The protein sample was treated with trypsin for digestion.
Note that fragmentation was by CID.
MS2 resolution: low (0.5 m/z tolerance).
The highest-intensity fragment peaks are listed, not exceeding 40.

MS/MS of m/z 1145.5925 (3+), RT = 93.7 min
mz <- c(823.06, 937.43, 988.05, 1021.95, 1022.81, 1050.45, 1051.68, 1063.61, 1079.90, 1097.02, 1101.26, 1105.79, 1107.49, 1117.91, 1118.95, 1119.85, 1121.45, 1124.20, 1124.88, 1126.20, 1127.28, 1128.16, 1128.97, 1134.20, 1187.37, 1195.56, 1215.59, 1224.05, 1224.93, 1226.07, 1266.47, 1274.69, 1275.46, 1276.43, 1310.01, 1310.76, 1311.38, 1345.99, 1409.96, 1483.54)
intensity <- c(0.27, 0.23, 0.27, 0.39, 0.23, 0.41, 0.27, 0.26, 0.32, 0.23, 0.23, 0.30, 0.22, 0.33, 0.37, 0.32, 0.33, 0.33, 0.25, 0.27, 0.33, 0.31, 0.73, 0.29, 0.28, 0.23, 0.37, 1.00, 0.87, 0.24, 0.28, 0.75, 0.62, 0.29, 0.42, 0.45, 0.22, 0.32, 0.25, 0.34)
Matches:
- DPEQM(ox)QAATGTMDGIIDTVSAVHPLVPLTGLLK - highly likely, 90%
Molecular formula: C149H248N38O50S2
Calculated monoisotopic mass: 3433.7473 Da
Precursor error: +2.4 ppm
Share of listed intensity explained: 37%
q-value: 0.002
Neutral mass: 3433.756 Da
Residues whose order the peaks leave open: P2-Q4, T11-M12, G14-D17, T18-V22, P24-K33
Labelled peaks: 823.06 [y(16)²⁺] | 937.43 [y(18)²⁺ or b(18)-H2O²⁺] | 1021.95 [y(20)²⁺] | 1050.45 [y(10)] | 1079.90 [y(21)²⁺] | 1107.49 [y(32)³⁺] | 1124.88 [b(22)²⁺] | 1195.56 [y(23)²⁺] | 1224.05 [y(24)²⁺] | 1274.69 [y(25)²⁺] | 1310.01 [y(26)²⁺] | 1345.99 [y(27)²⁺] | 1409.96 [y(28)²⁺] | 1483.54 [y(29)²⁺]